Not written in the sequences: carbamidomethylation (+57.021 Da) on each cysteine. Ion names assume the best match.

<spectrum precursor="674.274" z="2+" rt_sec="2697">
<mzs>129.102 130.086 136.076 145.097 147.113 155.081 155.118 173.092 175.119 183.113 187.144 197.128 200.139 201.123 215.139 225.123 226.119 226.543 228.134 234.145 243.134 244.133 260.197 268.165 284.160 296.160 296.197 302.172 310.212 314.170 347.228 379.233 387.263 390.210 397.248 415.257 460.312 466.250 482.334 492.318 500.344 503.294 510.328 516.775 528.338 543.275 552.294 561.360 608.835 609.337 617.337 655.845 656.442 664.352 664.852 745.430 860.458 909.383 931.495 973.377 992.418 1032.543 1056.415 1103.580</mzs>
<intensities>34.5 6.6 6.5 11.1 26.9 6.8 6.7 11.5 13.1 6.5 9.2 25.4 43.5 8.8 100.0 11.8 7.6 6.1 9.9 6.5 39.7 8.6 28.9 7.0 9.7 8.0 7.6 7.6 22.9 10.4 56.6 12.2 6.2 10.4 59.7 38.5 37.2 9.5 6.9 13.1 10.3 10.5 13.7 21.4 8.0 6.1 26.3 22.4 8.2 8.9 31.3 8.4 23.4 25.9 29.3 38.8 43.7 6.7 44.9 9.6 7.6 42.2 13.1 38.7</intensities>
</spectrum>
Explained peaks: 147.113 y1 +K, 234.145 y2 +S, 973.377 y8, 228.134 b2 +NI, 129.102 y1-H2O, 130.086 y1-NH3, 909.383 y8-CH4SO, 1056.415 y9-CH4SO, 200.139 a2
Leading candidate: NIM(ox)M(ox)TNMDMSK
Assignment confidence: low, 45%
Runners-up: NIM(ox)MTNM(ox)DMSK [very low, 20%]; NIM(ox)MTNMDM(ox)SK [very low, 15%]; none of these [very low, 20%]
Positional isomers that this scan does not fully resolve.
Precursor neutral mass: 1346.533 Da

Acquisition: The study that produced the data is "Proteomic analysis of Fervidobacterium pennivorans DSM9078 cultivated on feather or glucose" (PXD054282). The sample was prepared from Fervidobacterium pennivorans DSM 9078. Sample conditions: strain: DSM 9078; genome: CP003260. For digestion, trypsin was used. Tandem mass spectra were obtained on Orbitrap Exploris 480.